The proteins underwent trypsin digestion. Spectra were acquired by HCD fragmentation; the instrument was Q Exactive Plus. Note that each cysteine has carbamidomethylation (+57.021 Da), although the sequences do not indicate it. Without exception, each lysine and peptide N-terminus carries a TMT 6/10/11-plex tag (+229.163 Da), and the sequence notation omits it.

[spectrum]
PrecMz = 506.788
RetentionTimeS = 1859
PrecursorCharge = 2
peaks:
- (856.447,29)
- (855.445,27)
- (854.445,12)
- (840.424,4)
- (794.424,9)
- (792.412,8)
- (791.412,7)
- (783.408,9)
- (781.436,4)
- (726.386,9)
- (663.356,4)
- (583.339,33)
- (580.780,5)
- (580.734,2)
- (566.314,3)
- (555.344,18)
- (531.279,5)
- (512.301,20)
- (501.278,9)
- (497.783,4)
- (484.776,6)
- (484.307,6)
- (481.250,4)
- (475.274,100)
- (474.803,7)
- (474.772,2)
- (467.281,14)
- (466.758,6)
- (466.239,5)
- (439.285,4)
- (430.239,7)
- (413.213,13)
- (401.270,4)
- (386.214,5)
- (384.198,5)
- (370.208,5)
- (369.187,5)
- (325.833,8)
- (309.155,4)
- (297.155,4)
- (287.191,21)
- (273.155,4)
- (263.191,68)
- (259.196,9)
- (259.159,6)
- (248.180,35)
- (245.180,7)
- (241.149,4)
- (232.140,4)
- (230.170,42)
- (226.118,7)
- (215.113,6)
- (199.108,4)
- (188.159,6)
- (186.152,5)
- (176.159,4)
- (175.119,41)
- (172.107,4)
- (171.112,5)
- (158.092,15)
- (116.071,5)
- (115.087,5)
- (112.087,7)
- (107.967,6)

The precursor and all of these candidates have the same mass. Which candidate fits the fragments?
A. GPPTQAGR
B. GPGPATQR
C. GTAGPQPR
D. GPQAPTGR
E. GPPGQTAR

Pick D, GPQAPTGR. A count of matched b and y ions gives 5 for A, 3 for B, 3 for C, 9 for D and 3 for E.

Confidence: strong
Fragment assignments: immonium R-NH3 at 112.087; y1-NH3 at 158.092; y1 at 175.119; y2-NH3 at 215.113; tag ion at 230.170; y2 at 232.140; a1 at 259.196; b1 at 287.191; internal-PQA at 297.155; y4-NH3 at 413.213; y4 at 430.239; a3 at 484.307; precursor-H2O++ at 497.783; y5 at 501.278; b3 at 512.301; a4 at 555.344; b4-NH3 at 566.314; b4 at 583.339; y7 at 726.386; b6 at 781.436